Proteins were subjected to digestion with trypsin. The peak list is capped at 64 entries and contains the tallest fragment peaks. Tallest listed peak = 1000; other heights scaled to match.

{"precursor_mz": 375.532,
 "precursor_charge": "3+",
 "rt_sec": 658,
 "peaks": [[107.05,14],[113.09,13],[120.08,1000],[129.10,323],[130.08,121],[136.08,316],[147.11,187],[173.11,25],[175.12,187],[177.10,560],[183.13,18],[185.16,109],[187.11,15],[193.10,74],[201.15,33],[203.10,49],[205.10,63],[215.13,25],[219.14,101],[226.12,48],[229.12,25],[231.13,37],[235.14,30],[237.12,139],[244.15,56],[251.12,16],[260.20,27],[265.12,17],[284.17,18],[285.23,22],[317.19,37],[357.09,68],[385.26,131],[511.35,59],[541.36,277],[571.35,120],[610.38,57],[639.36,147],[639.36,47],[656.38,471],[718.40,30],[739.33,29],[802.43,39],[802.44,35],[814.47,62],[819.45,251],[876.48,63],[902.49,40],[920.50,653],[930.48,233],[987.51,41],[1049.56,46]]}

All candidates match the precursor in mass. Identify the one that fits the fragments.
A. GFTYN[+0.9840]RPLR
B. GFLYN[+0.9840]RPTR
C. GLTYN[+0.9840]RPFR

Candidate A, GFTYN[+0.9840]RPLR. For the b and y ions, the match counts are 7 for A, 3 for B and 1 for C.

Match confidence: 0.99
Interpreted peaks: {"120.08": "Imm-F", "920.50": "y7", "177.10": "a2", "656.38": "y5", "136.08": "Imm-Y", "541.36": "y4", "819.45": "y6", "175.12": "y1", "639.36": "y5-NH3", "237.12": "int TY-CO", "385.26": "y3", "205.10": "b2", "1049.56": "y8-H2O", "902.49": "y7-H2O", "802.43": "y6-NH3", "265.12": "int TY"}